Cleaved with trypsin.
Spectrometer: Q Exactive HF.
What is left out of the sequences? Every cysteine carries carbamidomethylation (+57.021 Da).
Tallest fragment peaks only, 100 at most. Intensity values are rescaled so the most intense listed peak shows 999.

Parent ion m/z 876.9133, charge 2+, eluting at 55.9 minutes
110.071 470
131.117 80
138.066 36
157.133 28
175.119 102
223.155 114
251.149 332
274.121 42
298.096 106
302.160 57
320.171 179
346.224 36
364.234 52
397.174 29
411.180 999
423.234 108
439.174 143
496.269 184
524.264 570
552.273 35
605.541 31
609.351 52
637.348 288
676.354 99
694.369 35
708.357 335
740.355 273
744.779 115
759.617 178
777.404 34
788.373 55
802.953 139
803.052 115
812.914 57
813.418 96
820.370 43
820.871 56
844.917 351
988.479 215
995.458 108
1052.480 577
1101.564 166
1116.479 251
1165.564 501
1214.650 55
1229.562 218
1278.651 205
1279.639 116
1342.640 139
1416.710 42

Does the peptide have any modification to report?
Yes, oxidation on M7 and oxidation on M10.

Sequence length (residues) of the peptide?
It has 14 residues.

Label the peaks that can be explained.
immonium H = 110.07; y1+ = 175.12; HL-CO internal = 223.16; HL internal = 251.15; b2+ = 274.12; CH internal = 298.10; HLL internal = 364.23; b3+ = 411.18; y3+ = 423.23; a4+ = 496.27; b4+ = 524.26; y4+ = 552.27; a5+ = 609.35; b5+ = 637.35; b6-H2O+ = 676.35; b6+ = 694.37; y12-CH4SO++ = 708.36; y12++ = 740.36; b7-CH4SO+ = 777.40; y13-CH4SO++ = 788.37; y13++ = 820.37; y13++ iso1 = 820.87; prec-CH4SO++ = 844.92; y8-CH4SO+ = 995.46; y9-CH4SO+ = 1052.48; y9+ = 1116.48; y10-CH4SO+ = 1165.56; y10+ = 1229.56; y11-CH4SO+ = 1278.65; y11+ = 1342.64

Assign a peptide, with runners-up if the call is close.
* LCHLLGM[Oxidation]NVM[Oxidation]EFTR (0.99)

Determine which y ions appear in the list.
y1, y3, y4, y9, y10, y11, y12 and y13.

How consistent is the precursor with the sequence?
Taking 876.9151 as the calculated m/z, the error equals -2.1 ppm.

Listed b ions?
b2, b3, b4, b5 and b6.

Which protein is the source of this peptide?
Myosin-10 (Myh10, Q61879), residues 381 to 394.